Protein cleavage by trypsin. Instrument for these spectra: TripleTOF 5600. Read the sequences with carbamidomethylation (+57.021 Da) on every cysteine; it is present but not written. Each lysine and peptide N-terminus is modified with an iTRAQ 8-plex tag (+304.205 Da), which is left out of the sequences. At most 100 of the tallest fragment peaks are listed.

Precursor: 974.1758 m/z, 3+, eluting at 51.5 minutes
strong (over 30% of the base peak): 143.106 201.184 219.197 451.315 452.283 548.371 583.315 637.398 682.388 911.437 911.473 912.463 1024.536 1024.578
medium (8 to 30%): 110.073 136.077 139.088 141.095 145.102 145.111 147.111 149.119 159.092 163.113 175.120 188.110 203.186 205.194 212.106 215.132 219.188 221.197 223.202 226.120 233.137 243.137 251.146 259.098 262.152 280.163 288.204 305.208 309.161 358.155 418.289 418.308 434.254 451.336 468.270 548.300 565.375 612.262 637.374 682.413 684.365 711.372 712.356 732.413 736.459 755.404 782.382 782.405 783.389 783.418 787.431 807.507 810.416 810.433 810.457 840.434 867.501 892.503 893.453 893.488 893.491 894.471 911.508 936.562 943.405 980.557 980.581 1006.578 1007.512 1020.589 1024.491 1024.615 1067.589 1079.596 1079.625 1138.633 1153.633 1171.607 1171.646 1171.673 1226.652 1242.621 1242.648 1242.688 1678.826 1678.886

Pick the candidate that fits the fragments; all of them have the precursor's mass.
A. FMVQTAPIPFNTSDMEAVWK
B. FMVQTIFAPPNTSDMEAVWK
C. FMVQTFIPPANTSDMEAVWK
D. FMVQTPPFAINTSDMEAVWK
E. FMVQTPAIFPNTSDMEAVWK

Option: B; peptide: FMVQTIFAPPNTSDMEAVWK. Number of matched b and y ions: 12 for A, 15 for B, 12 for C, 11 for D and 12 for E.

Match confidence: near certain, 99%
Ions assigned:
- 159.092: imm(W)
- 451.315: y1
- 452.283: b1
- 583.315: b2
- 612.262: internal PPNTSD
- 637.398: y2
- 682.388: b3
- 736.459: y3
- 782.382: y11-H2O++
- 807.507: y4
- 810.457: b4
- 893.488: b5-H2O
- 894.471: b5-NH3
- 911.508: b5
- 936.562: y5
- 1006.578: b6-H2O
- 1024.578: b6
- 1067.589: y6
- 1153.633: b7-H2O
- 1171.646: b7
- 1242.688: b8
- 1678.826: y12